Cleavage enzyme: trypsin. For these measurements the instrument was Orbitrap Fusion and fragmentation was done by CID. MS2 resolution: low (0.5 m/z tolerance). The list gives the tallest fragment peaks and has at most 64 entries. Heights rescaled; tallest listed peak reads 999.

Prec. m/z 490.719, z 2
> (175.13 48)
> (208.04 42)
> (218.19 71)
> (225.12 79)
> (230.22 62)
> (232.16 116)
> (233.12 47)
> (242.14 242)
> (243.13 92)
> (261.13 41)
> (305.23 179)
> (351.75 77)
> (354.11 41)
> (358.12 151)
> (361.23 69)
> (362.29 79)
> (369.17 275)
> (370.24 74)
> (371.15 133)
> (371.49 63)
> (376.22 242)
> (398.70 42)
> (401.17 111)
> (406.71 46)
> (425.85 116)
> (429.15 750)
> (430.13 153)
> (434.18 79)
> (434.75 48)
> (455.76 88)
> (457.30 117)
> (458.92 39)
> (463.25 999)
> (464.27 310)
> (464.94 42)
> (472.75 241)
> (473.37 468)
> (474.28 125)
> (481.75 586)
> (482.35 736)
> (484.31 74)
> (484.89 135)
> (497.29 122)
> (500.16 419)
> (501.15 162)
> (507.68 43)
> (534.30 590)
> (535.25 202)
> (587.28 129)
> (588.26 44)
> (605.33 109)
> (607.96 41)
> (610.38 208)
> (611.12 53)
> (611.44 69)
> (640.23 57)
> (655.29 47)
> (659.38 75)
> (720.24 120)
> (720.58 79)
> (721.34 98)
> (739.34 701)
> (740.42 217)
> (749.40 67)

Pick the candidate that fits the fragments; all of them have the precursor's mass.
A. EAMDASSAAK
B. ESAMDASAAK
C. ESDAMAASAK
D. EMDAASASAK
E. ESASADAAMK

The peptide is EMDAASASAK (D).

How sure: 0.99
Explained peaks:
218.19,y2
305.23,y3
463.25,y5
232.16,y5^2
534.30,y6
605.33,y7
720.24,y8
261.13,b2
358.12,b3-H2O
429.15,b4-H2O
500.16,b5-H2O
376.22,y4 or b3
587.28,y7-H2O or b6-H2O
481.75,prec-H2O^2
430.13,b4-H2O iso1
464.27,y5 iso1
501.15,b5-H2O iso1
535.25,y6 iso1